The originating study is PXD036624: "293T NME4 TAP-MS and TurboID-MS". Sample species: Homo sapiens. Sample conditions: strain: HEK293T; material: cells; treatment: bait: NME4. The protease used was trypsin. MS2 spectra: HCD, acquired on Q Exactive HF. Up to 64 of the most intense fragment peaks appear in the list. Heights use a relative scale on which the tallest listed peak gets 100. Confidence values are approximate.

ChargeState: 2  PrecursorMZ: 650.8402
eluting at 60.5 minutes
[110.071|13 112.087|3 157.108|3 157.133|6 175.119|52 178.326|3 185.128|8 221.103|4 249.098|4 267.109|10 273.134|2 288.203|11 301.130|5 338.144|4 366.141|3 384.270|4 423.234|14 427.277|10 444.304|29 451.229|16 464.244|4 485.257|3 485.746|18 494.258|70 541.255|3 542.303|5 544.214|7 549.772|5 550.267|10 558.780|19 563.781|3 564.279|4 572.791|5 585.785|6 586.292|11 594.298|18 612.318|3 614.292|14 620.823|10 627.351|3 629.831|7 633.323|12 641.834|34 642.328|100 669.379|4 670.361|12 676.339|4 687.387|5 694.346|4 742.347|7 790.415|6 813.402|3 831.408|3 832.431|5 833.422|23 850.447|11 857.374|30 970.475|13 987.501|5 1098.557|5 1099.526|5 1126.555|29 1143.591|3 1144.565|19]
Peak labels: 110.071 = imm(H) | 112.087 = imm(R-NH3) | 157.108 = y1-H2O | 157.133 = a2 | 175.119 = y1 | 185.128 = b2 | 249.098 = int(EH-H2O) | 267.109 = int(EH) | 273.134 = int(HY-CO) | 301.130 = int(HY) | 338.144 = int(AEH) | 423.234 = a4 | 427.277 = y3-NH3 | 444.304 = y3 | 451.229 = b4 | 485.257 = y7-H2O++ | 485.746 = y7-NH3++ | 494.258 = y7++ | 542.303 = y4-NH3 | 544.214 = int(HYQD) | 549.772 = y8-H2O++ | 550.267 = y8-NH3++ | 558.780 = y8++ | 563.781 = b9++ | 585.785 = y9-NH3++ | 586.292 = a5 | 594.298 = y9++ | 614.292 = b5 | 641.834 = p-H2O++ | 642.328 = p-NH3++ | 669.379 = y5-H2O | 670.361 = y5-NH3 | 687.387 = y5 | 742.347 = b6 | 833.422 = y6-NH3 | 850.447 = y6 | 857.374 = b7 | 987.501 = y7 | 1099.526 = y8-NH3 | 1126.555 = b9
Assignment: LAEHYQDLRR
Probability correct: 0.99
Next best: n/a
Molecular formula: C56H89N19O17; Calculated monoisotopic mass: 1299.6684 Da; Precursor error: -1.9 ppm; Intensity explained: 82%; Cleavages seen: 8 of 9; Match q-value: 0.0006; From protein: Nucleoside diphosphate kinase, mitochondrial (NME4, O00746); Location: 81-90; Species: Homo sapiens; Measured neutral mass: 1299.666 Da; Cleavage: one end was not made by the enzyme; Residues the ladder does not order: L8-R9